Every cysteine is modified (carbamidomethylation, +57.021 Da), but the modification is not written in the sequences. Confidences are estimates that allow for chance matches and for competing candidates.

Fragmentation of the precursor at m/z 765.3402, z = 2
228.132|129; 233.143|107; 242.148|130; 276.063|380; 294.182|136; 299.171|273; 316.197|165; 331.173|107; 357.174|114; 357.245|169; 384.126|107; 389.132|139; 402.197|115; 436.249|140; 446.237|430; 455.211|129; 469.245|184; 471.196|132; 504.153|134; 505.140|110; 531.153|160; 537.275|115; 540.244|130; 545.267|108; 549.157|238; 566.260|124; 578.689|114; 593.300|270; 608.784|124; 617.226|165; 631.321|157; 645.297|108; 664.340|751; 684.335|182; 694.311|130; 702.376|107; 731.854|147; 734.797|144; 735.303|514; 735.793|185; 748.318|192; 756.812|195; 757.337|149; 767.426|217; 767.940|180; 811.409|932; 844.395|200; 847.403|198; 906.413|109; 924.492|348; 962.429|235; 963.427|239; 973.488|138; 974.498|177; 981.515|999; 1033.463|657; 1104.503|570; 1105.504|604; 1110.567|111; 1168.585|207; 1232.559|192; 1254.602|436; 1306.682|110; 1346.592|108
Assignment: CDSGEGLFAFSSPR
Confidence: very strong, 99%
Formula: C65H96N18O23S
Calculated mass: 1528.6616 Da
Cleavages seen: 8 of 13
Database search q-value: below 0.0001
Taxon: Mus musculus
Order not shown by the fragments: C1-D2, S3-G4, S11-R14
Peak assignments:
276.06: b2
357.17: internal-GEGL
389.13: internal-DSGE
446.24: y4
531.15: b5-H2O
549.16: b5
593.30: y5
664.34: y6
756.81: parent-NH3²⁺
811.41: y7
924.49: y8
981.52: y9
1110.57: y10
1254.60: y12
Likely also present: LANQAADYFGDAFK (2+, m/z 765.86): y2 294.18, b3 299.17, y6 684.34, y8 962.43, y9 1033.46, y10 1104.50, y11 1232.56, y12 1346.59

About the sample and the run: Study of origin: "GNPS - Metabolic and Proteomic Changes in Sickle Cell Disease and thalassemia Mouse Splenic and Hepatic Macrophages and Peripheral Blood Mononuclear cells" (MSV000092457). The analysed material came from Mus musculus. Sample conditions: material: spleen macrophages; health: beta-thalassemia; genotype: Hbbth3/+ (heterozygous beta1/beta2 globin deletion). Proteolysis: trypsin. The instrument in this experiment was timsTOF Pro 2.